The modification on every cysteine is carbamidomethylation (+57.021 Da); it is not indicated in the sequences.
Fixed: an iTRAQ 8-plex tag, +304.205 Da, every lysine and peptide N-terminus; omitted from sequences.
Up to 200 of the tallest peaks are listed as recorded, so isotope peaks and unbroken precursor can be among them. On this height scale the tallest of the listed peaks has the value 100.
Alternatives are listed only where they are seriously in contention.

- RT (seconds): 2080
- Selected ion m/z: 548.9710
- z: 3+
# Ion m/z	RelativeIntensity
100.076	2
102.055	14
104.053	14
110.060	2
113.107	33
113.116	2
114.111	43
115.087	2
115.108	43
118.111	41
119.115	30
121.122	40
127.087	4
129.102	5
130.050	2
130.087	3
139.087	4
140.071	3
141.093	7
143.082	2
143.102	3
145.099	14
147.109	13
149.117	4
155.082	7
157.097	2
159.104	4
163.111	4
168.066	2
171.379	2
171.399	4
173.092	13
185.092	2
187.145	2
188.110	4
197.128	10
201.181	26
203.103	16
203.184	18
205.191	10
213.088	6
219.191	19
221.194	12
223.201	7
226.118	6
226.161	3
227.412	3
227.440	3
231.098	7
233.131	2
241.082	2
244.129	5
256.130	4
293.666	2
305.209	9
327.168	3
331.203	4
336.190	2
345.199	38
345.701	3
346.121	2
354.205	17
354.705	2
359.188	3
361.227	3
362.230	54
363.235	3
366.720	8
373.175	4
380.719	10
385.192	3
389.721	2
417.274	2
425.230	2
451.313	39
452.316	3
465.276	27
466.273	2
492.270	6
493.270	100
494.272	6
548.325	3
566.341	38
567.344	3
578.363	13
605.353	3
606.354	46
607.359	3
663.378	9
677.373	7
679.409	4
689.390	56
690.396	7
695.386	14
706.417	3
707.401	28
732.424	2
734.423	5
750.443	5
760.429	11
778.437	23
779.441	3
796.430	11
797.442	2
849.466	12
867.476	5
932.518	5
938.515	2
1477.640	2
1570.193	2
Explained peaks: 102.055 (immonium E), 104.053 (immonium M), 113.107 (tag reporter), 113.116 (tag reporter), 114.111 (tag reporter), 115.087 (int. AA-CO), 115.108 (tag reporter), 118.111 (tag reporter), 119.115 (tag reporter), 121.122 (tag reporter), 143.082 (int. AA), 155.082 (int. TA-H2O), 173.092 (int. TA), 203.103 (int. TE-CO), 213.088 (int. TE-H2O), 226.118 (int. TAA-H2O), 226.161 (y1(2+)), 231.098 (int. TE), 244.129 (int. TAA), 305.209 (whole tag), 346.121 (int. TED), 362.230 (b1), 363.235 (b1 isotope), 425.230 (y5-H2O(2+)), 451.313 (y1), 452.316 (y1 isotope), 465.276 (a2), 493.270 (b2), 494.272 (b2 isotope), 566.341 (y2), 567.344 (y2 isotope), 578.363 (a3), 606.354 (b3), 607.359 (b3 isotope), 677.373 (y3-H2O), 679.409 (a4), 689.390 (b4-H2O), 690.396 (b4-H2O isotope), 695.386 (y3), 707.401 (b4), 750.443 (a5), 760.429 (b5-H2O), 778.437 (b5), 779.441 (b5 isotope), 796.430 (y4), 849.466 (b6), 867.476 (y5), 932.518 (b7-H2O)
What it could be:
#1 GMLTAATEDK - almost certain
Mods: only the fixed ones
Chemical formula: C56[13C]14H121N17[15N]2O23S
Calculated mass: 1643.9014 Da
Matched intensity: 71%
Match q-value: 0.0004
Order not shown by the fragments: none

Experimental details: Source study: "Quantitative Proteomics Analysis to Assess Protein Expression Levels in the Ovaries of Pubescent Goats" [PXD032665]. organism=Capra hircus. Sample conditions: strain: Anhui white goat; material: ovary; itraq mix: prepubertal and pubertal ovaries. The protein sample was treated with trypsin for digestion. Data acquired on Q Exactive HF.